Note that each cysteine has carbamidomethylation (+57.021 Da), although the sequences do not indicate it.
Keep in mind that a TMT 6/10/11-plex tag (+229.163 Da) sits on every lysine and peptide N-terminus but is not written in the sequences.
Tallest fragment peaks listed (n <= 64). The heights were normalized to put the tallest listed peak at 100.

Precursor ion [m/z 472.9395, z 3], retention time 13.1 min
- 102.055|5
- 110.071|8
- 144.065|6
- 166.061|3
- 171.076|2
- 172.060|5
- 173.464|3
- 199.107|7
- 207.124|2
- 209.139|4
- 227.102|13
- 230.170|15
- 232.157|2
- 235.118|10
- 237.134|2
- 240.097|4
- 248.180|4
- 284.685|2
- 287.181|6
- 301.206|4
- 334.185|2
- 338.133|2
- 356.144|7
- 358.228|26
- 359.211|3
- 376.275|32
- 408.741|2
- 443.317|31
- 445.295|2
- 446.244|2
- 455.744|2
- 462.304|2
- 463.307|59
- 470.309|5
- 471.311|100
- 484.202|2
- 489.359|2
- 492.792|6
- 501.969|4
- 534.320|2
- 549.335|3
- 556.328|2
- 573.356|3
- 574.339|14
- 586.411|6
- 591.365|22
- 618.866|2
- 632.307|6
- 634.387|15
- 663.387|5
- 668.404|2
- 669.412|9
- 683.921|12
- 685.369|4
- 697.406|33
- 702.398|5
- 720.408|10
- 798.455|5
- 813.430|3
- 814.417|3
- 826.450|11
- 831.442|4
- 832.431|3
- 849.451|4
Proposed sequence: AGIPEEQSK
Conf.: 99%
Modified residues: only the fixed ones
Calculated mass: 1415.8026 Da
Explained intensity: 74%
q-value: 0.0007
Protein match: sphingolipid C(9)-methyltransferase (CTHT_0071450, G0SFN1)
Precursor neutral mass: 1415.797 Da
Residues the ladder does not order: none
Fragment annotation:
b3 471.311
y2 463.307
b5 697.406
y1 376.275
a3 443.317
b2 358.228
y3 591.365
tag ion 230.170
y3-17 574.339
internal-PE 227.102
b6 826.450
y4 720.408
a5 669.412
internal-PE-28 199.107
internal-PEE 356.144
y3-18^2 287.181
y4-18 702.398
imm. E 102.055
a6 798.455
y5 849.451
y5-18 831.442
b1 301.206
y3-18 573.356
y2^2 232.157
y2-18 445.295
internal-PEEQ 484.202
internal-PEE-18 338.133

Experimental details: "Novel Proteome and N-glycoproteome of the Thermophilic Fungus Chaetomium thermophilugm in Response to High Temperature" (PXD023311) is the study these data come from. Organism: Thermochaetoides thermophila. Sample details: strain: CGMCC 3.17990; material: mycelium; medium: CCM medium; time: 3 days growth; temperature: 30, 50 and 55 °C mixed in one TMT set; fraction: 8. The digest was prepared with trypsin. Note that the data were acquired on Q Exactive Plus with HCD fragmentation.